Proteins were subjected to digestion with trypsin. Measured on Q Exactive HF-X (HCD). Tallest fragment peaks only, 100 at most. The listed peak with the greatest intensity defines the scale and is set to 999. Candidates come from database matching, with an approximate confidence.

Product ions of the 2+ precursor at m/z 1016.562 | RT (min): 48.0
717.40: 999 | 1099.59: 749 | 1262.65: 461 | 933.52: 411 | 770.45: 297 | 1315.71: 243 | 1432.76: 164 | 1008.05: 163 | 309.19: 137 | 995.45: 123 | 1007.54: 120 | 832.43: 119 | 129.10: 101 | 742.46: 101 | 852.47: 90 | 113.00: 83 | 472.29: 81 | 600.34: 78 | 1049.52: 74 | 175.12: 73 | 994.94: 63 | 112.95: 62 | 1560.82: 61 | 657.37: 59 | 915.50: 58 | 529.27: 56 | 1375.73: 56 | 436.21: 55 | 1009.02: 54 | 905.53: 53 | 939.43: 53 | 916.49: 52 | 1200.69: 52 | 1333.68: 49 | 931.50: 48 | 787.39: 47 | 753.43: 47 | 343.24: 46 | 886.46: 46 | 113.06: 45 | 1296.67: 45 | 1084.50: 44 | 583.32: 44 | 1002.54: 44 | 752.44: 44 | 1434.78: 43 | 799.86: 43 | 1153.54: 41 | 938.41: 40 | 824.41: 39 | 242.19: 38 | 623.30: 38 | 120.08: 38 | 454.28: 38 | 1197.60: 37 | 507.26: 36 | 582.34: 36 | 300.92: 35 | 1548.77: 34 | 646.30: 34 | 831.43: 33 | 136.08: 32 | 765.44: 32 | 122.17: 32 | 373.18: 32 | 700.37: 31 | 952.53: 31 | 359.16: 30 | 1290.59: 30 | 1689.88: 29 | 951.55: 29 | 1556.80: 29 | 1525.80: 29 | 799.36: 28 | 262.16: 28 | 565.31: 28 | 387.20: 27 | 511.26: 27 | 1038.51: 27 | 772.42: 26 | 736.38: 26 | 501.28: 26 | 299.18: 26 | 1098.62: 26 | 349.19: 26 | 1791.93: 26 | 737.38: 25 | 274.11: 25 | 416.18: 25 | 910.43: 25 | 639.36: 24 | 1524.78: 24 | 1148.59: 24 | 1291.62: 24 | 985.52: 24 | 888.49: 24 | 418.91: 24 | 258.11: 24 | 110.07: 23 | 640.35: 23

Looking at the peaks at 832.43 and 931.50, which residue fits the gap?
Taking the difference yields 99.07, in agreement with valine (V), residue mass 99.07.

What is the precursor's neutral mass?
2031.109 Da, from (m/z − 1.00728) × 2.

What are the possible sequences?
KLTEQGIYPAVDPLASSSR (0.90)

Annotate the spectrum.
immonium Y 136.08; y1 175.12; b2 242.19; int EQ 258.11; y2 262.16; int QGI 299.18; b3 343.24; y3 349.19; int TEQ 359.16; int TEQG 416.18; b4-H2O 454.28; b4 472.29; y5 507.26; b5-H2O 582.34; b5-NH3 583.32; b5 600.34; b6-H2O 639.36; b6 657.37; y7-NH3 700.37; y7 717.40; a7 742.46; b7-H2O 752.44; b7-NH3 753.43; b7 770.45; y8 832.43; a8 905.53; b8-H2O 915.50; b8-NH3 916.49; y9 931.50; b8 933.52; y10-NH3 985.52; y10 1002.54; parent-H2O²⁺ 1007.54; parent-NH3²⁺ 1008.05; y11 1099.59; b11 1200.69; y12 1262.65; b12 1315.71; y13 1375.73; y14 1432.76; y15 1560.82; y16 1689.88
Probably co-isolated: VTGDLSQANVYVSVMGHEK [z=2] - b4 373.18; y7 787.39; y8 886.46; y9 1049.52; y10 1148.59; y12 1333.68; y14 1548.77